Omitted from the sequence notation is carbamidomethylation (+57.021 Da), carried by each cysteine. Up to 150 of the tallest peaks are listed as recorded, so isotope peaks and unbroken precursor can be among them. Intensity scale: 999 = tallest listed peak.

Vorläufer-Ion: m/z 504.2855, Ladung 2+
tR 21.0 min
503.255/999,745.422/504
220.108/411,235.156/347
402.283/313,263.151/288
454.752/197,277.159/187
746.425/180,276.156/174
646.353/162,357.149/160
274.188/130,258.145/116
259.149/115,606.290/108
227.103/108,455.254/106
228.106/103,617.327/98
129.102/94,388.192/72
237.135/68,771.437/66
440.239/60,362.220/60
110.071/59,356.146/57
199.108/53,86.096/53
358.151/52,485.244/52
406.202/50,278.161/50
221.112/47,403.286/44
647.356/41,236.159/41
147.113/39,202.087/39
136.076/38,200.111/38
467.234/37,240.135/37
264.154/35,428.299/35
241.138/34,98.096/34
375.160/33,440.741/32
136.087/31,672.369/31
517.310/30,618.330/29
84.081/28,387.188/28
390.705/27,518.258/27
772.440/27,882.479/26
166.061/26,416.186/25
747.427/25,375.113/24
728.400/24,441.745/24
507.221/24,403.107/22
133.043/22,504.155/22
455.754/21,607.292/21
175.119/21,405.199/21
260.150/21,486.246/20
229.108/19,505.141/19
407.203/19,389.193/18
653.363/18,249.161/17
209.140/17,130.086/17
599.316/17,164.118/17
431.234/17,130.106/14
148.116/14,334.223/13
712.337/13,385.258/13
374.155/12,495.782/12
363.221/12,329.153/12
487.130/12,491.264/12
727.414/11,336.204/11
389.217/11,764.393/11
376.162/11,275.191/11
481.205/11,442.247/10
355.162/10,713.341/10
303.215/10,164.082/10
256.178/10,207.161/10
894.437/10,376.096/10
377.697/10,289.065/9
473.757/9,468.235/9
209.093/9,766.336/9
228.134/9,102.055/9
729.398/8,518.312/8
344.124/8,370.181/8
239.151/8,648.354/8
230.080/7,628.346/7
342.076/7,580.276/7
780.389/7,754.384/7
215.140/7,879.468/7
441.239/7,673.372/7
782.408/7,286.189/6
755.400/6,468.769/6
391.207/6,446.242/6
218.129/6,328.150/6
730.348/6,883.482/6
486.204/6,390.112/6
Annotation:
| m/z | ion |
|---|---|
| 745.422 | y6 |
| 235.156 | a2 |
| 402.283 | y3 |
| 263.151 | b2 |
| 746.425 | y6 13C |
| 646.353 | y5 |
| 606.290 | b5 |
| 129.102 | y1-H2O |
| 362.220 | b3 |
| 110.071 | immonium H |
| 403.286 | y3 13C |
| 647.356 | y5 13C |
| 236.159 | a2 13C |
| 147.113 | y1 |
| 264.154 | b2 13C |
| 98.096 | a1 |
| 517.310 | y4 |
| 84.081 | immonium K-NH3 |
| 882.479 | y7 |
| 747.427 | y6 13C2 |
| 728.400 | y6-NH3 |
| 607.292 | b5 13C |
| 130.086 | y1-NH3 |
| 431.234 | b7++ |
| 130.106 | y1-H2O 13C |
| 334.223 | a3 |
| 385.258 | y3-NH3 |
| 363.221 | b3 13C |
| 491.264 | b4 |
| 727.414 | y6-H2O |
| 481.205 | internal-HVED |
| 303.215 | y2 |
| 102.055 | immonium E |
| 729.398 | y6-NH3 13C |
| 518.312 | y4 13C |
| 648.354 | y5 13C2 |
| 628.346 | y5-H2O |
| 286.189 | y2-NH3 |
| 883.482 | y7 13C |
Possible sequences: {"(+26)-VHVEDVRK": "70%", "something else": "30%"}
Precursor neutral mass: 1006.556 Da

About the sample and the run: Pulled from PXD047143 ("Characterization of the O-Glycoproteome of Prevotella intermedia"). The sample was prepared from Prevotella intermedia ATCC 25611 = DSM 20706. Recorded for this sample: strain: ATCC 25611. Proteins were subjected to digestion with trypsin. Data acquired on Orbitrap Fusion Lumos.